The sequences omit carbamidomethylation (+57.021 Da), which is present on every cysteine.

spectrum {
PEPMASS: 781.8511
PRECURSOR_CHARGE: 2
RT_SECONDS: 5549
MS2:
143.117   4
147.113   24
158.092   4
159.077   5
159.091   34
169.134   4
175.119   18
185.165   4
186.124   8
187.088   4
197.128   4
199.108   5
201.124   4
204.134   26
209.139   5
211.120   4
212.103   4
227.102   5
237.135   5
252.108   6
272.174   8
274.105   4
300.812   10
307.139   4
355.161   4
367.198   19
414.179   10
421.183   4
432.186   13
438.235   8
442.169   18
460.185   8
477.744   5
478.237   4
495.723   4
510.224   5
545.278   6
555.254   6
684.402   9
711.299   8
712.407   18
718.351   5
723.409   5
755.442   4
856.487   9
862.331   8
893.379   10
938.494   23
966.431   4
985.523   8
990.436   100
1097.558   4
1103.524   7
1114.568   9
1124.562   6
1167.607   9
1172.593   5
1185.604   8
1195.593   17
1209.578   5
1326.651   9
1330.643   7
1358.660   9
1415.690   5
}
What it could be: {"EGSWIPPESCLCK": "99%"}
Modified residues: only the fixed ones
Molecular formula: C67H103N17O22S2
Calculated mass: 1561.6905 Da
Matched intensity: 38%
Organism: Rattus norvegicus
Peak identities: y1 (147.113) | y2 (307.139) | y7 (893.379) | y8 (990.436) | y8 2+ (495.723) | y9 (1103.524) | b3 (274.105) | b4 (460.185) | b4-H2O (442.169) | b5-H2O (555.254) | a2 (159.077) | a4 (432.186) | immonium W (159.091)

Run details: The sample analysed here came from Rattus norvegicus. For digestion, trypsin was used. These are HCD spectra acquired on Q Exactive.